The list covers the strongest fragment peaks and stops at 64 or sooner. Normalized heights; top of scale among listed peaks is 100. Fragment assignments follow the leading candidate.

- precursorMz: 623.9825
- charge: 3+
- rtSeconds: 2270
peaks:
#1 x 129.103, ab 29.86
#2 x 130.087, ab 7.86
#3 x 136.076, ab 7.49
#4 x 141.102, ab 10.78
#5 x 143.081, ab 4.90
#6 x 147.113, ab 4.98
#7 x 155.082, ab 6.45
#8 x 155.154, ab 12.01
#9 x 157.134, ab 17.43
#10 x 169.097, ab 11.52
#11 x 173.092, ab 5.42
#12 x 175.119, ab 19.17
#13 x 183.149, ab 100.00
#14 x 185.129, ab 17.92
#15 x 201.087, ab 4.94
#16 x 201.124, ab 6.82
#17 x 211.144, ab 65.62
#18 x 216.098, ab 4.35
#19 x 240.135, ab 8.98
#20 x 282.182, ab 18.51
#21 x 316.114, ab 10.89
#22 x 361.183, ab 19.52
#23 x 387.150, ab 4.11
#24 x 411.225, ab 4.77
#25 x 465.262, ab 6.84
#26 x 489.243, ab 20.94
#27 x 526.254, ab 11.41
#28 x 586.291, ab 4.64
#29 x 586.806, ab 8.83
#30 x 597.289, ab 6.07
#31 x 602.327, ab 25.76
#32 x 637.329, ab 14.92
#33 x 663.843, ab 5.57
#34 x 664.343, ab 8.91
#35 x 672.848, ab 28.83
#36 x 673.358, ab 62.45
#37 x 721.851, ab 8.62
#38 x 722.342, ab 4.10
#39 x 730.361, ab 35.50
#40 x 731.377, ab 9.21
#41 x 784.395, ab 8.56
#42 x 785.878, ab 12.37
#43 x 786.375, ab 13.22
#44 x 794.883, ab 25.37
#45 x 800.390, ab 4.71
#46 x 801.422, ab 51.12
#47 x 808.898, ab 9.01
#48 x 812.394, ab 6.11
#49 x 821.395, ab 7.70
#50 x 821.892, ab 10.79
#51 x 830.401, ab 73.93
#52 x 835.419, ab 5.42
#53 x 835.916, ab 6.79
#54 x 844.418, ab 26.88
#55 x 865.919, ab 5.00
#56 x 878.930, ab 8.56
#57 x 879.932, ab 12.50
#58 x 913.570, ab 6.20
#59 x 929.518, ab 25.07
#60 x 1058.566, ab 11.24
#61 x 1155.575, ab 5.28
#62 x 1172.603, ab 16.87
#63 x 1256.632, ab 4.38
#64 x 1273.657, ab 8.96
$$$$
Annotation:
y1 +R 175.119
y3 +GE 361.183
y4 +Q 489.243
y5 +L 602.327
y6 +A 673.358
y7 +Q 801.422
y8 +K 929.518
y8 2+ 465.262
y9 +E 1058.566
y10 +N 1172.603
y10 2+ 586.806
y11 +T 1273.657
y11 2+ 637.329
y12 2+ +A 672.848
y13 2+ +D 730.361
y14 2+ +E 794.883
y15 2+ +A 830.401
y16 2+ +A 865.919
b2 +[+26.0157]-LA 211.144
b3 +A 282.182
b4 +E 411.225
b5 +D 526.254
b6 +A 597.289
y7-NH3 784.395
y10-NH3 1155.575
y11-NH3 1256.632
y12-H2O 2+ 663.843
y13-NH3 2+ 721.851
y14-H2O 2+ 785.878
y14-NH3 2+ 786.375
y15-H2O 2+ 821.395
y15-NH3 2+ 821.892
a2 183.149
internal-AA 143.081
internal-AT-H2O 155.082
internal-AL-CO 157.134
internal-AT 173.092
internal-AL 185.129
internal-AE 201.087
internal-TN 216.098
internal-AED 316.114
internal-AAED 387.150
y12-H2O 2+ isotope 664.343
Proposed peptide: [+26.0157]-LAAEDATNEKQALQGER - 80%

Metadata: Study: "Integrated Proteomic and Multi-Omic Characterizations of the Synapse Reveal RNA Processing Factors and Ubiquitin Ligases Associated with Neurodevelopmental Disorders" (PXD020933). Species listed for the study: Homo sapiens and Mus musculus. Sample details: strain: hiPSC-derived induced neurons; material: induced neurons; time: 3 weeks; extract: postsynaptic density fraction. Protease used: trypsin. Instrument used: Q Exactive. Fragmentation used: HCD.